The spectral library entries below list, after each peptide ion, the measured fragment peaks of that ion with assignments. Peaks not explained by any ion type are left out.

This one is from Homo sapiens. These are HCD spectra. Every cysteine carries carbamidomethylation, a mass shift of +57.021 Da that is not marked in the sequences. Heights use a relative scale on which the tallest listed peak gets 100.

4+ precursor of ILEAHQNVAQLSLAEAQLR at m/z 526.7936
picco 101.071: 36 "Imm-Q"
picco 102.055: 18 "Imm-E"
picco 110.071: 7 "Imm-H"
picco 157.133: 10 "internal LA-CO"
picco 173.092: 16 "internal EA-CO"
picco 173.128: 21 "internal LS-CO"
picco 175.119: 51 "y(1)"
picco 183.076: 10 "internal EA-H2O"
picco 183.113: 9 "internal LS-H2O"
picco 185.128: 10 "internal LA"
picco 199.180: 40 "a(2)"
picco 200.102: 26 "internal AQ"
picco 201.087: 13 "internal EA"
picco 201.123: 16 "internal LS"
picco 227.175: 18 "b(2)"
picco 242.149: 8 "internal QL"
picco 271.176: 10 "y(2)-NH3"
picco 288.203: 19 "y(2)"
picco 399.234: 10 "y(3)-NH3"
picco 403.711: 12 "b(7)^2"
picco 416.263: 14 "y(3)"
picco 453.247: 20 "b(8)^2"
picco 487.298: 75 "y(4)"
picco 488.765: 9 "b(9)^2"
picco 552.794: 17 "b(10)^2"
picco 598.330: 8 "y(5)-H2O"
picco 616.340: 81 "y(5)"
picco 687.378: 100 "y(6)"
picco 692.372: 7 "b(6)"
picco 800.461: 36 "y(7)"
picco 806.417: 17 "b(7)"
picco 887.495: 24 "y(8)"
picco 905.481: 25 "b(8)"
picco 976.523: 27 "b(9)"
picco 1104.584: 18 "b(10)"
Certainty: 99%